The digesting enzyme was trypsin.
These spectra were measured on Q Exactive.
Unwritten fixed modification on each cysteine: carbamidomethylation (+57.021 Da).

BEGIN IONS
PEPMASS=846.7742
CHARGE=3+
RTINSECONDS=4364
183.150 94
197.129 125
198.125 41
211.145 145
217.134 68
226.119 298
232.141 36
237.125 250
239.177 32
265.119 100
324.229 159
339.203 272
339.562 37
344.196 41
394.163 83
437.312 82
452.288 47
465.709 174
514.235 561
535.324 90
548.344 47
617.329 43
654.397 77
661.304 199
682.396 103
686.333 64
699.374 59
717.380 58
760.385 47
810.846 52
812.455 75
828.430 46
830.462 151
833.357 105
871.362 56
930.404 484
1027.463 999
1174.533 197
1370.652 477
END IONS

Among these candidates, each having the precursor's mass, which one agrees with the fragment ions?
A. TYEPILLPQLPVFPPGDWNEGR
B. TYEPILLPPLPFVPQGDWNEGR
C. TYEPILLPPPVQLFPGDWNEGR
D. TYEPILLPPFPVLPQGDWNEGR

A
Count of matched b and y ions: 13 for A, 7 for B, 9 for C and 7 for D.

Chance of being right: 0.99
Marked peaks:
183.15: PI-CO internal
197.13: PV internal
198.13: PQ-CO internal
211.15: PI internal
226.12: PQ internal
232.14: y2
237.13: a2
265.12: b2
324.23: PIL internal
339.20: LPQ internal
344.20: PVF internal
394.16: b3
437.31: PILL internal
452.29: LLPQ internal
465.71: y8^2+
514.24: y9^2+
535.32: PQLPV internal
661.30: y5
682.40: PQLPVF internal
699.37: b6-H2O
717.38: b6
812.46: b7-H2O
830.46: b7
833.36: y7
930.40: y8
1027.46: y9
1174.53: y10
1370.65: y12